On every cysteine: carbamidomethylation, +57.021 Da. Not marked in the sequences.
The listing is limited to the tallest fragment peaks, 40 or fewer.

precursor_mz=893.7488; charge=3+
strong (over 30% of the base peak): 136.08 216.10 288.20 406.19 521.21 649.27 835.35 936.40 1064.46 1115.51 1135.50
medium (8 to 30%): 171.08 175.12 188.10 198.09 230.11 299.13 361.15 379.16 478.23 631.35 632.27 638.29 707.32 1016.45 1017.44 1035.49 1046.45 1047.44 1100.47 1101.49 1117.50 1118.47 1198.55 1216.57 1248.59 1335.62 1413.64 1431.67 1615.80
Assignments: [(175.12, "y1 +R"), (406.19, "y3 +CA"), (521.21, "y4 +D"), (649.27, "y5 +Q"), (835.35, "y6 +W"), (936.40, "y7 +T"), (1064.46, "y8 +Q"), (1135.50, "y9 +A"), (1248.59, "y10 +L"), (1335.62, "y11 +S"), (216.10, "b2 +NT"), (379.16, "b3 +Y"), (478.23, "b4 +V"), (1016.45, "b10"), (1115.51, "b11 +V"), (1216.57, "b12 +T"), (1046.45, "y8-H2O"), (1047.44, "y8-NH3"), (1118.47, "y9-NH3"), (198.09, "b2-H2O"), (361.15, "b3-H2O"), (1198.55, "b12-H2O"), (1413.64, "b14-H2O"), (707.32, "b14-H2O++"), (188.10, "a2"), (230.11, "TQ internal"), (136.08, "imm. Y")]
Possible sequences:
- NTYVTGDHGAVTQSLAQTWQDCAR (0.99)
Modified residues: only the fixed ones
Molecular formula: C112H171N35O40S
Theoretical neutral mass: 2678.2143 Da
Mass error: +3.8 ppm
Intensity explained: 80%
Backbone bonds with an ion: 16 of 23
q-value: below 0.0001
Protein match: Erythritol kinase (eryA, Q2YIQ1)
Protein's organism: Brucella abortus
Stretches of unproven order: N1-T2, T5-A10, C22-A23

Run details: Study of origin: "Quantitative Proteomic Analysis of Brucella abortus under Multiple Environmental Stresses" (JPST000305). Sample from Brucella abortus. Cleavage enzyme: trypsin. Instrument | Q Exactive.